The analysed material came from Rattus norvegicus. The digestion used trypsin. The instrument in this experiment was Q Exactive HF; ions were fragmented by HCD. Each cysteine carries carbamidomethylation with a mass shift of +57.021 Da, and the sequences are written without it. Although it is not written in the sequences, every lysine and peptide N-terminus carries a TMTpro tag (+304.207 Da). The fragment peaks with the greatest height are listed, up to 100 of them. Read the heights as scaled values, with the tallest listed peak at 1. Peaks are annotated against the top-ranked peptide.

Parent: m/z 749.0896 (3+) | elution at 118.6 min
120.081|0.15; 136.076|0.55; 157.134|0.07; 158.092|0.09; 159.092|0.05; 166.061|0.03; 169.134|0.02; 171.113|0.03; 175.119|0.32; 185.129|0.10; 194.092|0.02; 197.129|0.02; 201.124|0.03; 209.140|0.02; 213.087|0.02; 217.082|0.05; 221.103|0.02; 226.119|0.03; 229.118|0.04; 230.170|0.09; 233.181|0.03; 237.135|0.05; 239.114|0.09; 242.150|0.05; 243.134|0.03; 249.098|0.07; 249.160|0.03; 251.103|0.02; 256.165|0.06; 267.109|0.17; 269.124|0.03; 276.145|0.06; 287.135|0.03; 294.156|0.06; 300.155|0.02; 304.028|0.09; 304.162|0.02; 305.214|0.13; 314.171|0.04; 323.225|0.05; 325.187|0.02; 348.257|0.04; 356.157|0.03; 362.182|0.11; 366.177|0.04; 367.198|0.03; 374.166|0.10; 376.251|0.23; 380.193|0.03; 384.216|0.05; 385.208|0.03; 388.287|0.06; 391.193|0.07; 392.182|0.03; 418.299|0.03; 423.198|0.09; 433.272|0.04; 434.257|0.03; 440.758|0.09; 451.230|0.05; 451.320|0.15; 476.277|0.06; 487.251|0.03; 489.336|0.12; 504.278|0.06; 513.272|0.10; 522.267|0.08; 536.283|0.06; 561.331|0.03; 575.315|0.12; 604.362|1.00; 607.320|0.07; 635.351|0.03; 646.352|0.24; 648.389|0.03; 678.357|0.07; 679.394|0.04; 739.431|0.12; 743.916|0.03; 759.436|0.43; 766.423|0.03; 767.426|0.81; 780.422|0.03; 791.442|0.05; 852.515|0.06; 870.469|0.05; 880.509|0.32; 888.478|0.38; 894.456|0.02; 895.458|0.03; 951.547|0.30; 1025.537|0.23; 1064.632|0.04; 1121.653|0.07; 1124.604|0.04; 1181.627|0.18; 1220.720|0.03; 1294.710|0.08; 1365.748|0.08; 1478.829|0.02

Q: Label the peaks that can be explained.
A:
175.12 → y_1 +R
304.16 → y_2 +E
391.19 → y_3 +S
504.28 → y_4 +I
575.32 → y_5 +A
646.35 → y_6 +A
759.44 → y_7 +L
888.48 → y_8 +E
1025.54 → y_9 +H
513.27 → y_9^2
1124.60 → y_10 +V
1181.63 → y_11 +G
1294.71 → y_12 +I
1365.75 → y_13 +A
1478.83 → y_14 +L
376.25 → b_1 +A
489.34 → b_2 +L
604.36 → b_3 +D
767.43 → b_4 +Y
880.51 → b_5 +L
951.55 → b_6 +A
1064.63 → b_7 +I
1121.65 → b_8 +G
1220.72 → b_9 +V
679.39 → b_10^2 +H
743.92 → b_11^2 +E
158.09 → y_1-NH3
287.14 → y_2-NH3
374.17 → y_3-NH3
487.25 → y_4-NH3
870.47 → y_8-H2O
348.26 → a_1
739.43 → a_4
852.52 → a_5
157.13 → internal LA-CO
171.11 → internal IG
185.13 → internal LA
201.12 → internal IS
209.14 → internal VH-CO
217.08 → internal SE
229.12 → internal LD
237.14 → internal VH
239.11 → internal HE-CO
242.15 → internal AIG
243.13 → internal EL
249.10 → internal HE-H2O
256.17 → internal LAA
267.11 → internal HE
294.16 → internal GVH
314.17 → internal ELA
362.18 → internal HEL-H2O
366.18 → internal VHE
380.19 → internal HEL
385.21 → internal ELAA
392.18 → internal LDY
423.20 → internal GVHE
451.23 → internal HELA
136.08 → immonium Y
305.21 → whole tag

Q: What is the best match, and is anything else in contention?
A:
#1 ALDYLAIGVHELAAISER [very high, 99%]

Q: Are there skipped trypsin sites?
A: No.